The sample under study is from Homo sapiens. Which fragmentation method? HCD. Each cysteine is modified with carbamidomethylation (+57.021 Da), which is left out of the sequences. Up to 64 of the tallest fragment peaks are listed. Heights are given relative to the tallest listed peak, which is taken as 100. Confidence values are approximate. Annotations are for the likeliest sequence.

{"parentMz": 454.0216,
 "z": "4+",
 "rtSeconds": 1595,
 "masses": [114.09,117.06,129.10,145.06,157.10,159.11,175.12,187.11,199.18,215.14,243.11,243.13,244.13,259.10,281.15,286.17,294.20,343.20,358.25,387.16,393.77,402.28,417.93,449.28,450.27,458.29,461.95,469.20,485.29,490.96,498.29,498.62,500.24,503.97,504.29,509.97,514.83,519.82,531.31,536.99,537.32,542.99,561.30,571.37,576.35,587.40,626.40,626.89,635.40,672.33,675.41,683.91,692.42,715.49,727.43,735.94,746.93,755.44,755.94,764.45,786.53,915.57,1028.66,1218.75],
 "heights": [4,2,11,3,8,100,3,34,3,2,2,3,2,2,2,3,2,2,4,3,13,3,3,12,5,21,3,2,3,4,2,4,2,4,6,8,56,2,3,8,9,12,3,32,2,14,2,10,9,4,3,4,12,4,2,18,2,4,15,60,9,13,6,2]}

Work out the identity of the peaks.
117.06	internal GS-CO
129.10	internal VG-CO
145.06	internal GS
157.10	internal VG
159.11	a2+
175.12	y1+
187.11	b2+
215.14	internal IE-CO
243.11	internal NQ
243.13	internal IE
244.13	internal VGS
259.10	internal GSN
286.17	b3+
294.20	y5++
343.20	b4+
358.25	y6++
387.16	internal GSNQ
393.77	y7++
402.28	y3+
449.28	y8-H2O++
458.29	y8++
461.95	y12+++
490.96	y13+++
509.97	y14+++
514.83	y9++
542.99	y15+++
571.37	y10++
587.40	y5+
626.40	y11-H2O++
626.89	y11-NH3++
635.40	y11++
672.33	b7+
683.91	y12-NH3++
692.42	y12++
715.49	y6+
727.43	y13-NH3++
735.94	y13++
755.44	y14-H2O++
755.94	y14-NH3++
764.45	y14++
786.53	y7+
915.57	y8+
1028.66	y9+

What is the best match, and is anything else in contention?
#1 SVVGSNQLIEAKGKKVR	confident, 99%

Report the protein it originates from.
Septin-2 (SEPTIN2, Q15019), residues 238 to 254.

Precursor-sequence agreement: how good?
Expected m/z 454.0218; deviation -0.5 ppm.

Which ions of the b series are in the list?
b2, b3, b4 and b7.

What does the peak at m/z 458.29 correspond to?
That's y8++ at m/z 458.29, in other words the last 8 residues (EAKGKKVR), charge 2+.